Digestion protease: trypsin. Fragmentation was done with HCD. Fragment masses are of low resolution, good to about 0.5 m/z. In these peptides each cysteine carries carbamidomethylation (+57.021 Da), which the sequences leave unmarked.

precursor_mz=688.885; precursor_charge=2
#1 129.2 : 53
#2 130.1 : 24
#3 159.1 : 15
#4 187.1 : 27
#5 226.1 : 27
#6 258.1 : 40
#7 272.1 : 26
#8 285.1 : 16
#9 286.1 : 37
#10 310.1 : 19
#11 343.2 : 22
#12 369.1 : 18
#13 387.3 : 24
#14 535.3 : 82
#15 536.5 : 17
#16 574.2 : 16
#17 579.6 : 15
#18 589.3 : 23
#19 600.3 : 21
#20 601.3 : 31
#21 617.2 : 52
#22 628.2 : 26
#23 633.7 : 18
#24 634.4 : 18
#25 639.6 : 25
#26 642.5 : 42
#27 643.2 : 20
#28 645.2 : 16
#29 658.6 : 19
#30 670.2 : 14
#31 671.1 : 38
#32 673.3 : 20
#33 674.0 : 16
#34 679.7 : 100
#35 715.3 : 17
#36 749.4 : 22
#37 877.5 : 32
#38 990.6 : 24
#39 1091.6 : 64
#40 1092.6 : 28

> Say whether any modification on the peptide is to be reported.
No reportable modification.

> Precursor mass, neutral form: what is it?
1375.755 Da, obtained as 2 × (m/z − 1.00728).

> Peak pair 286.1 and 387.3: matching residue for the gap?
The residue matching the gap of 101.2 is threonine (T), residue mass 101.0.

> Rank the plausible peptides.
VWTLQVDPKYK
Match probability: 0.99
Other candidates: nothing close

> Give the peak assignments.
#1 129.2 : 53 [y1-H2O]
#2 130.1 : 24 [n/a]
#3 159.1 : 15 [imm. W]
#4 187.1 : 27 [n/a]
#5 226.1 : 27 [n/a]
#6 258.1 : 40 [a2]
#7 272.1 : 26 [n/a]
#8 285.1 : 16 [n/a]
#9 286.1 : 37 [b2]
#10 310.1 : 19 [y2]
#11 343.2 : 22 [n/a]
#12 369.1 : 18 [b3-H2O]
#13 387.3 : 24 [b3]
#14 535.3 : 82 [y4]
#15 536.5 : 17 [y4 13C]
#16 574.2 : 16 [n/a]
#17 579.6 : 15 [n/a]
#18 589.3 : 23 [n/a]
#19 600.3 : 21 [n/a]
#20 601.3 : 31 [n/a]
#21 617.2 : 52 [n/a]
#22 628.2 : 26 [b5]
#23 633.7 : 18 [n/a]
#24 634.4 : 18 [n/a]
#25 639.6 : 25 [y10^2+]
#26 642.5 : 42 [n/a]
#27 643.2 : 20 [n/a]
#28 645.2 : 16 [n/a]
#29 658.6 : 19 [n/a]
#30 670.2 : 14 [n/a]
#31 671.1 : 38 [n/a]
#32 673.3 : 20 [n/a]
#33 674.0 : 16 [n/a]
#34 679.7 : 100 [prec-H2O^2+]
#35 715.3 : 17 [n/a]
#36 749.4 : 22 [y6]
#37 877.5 : 32 [y7]
#38 990.6 : 24 [y8]
#39 1091.6 : 64 [y9]
#40 1092.6 : 28 [y9 13C]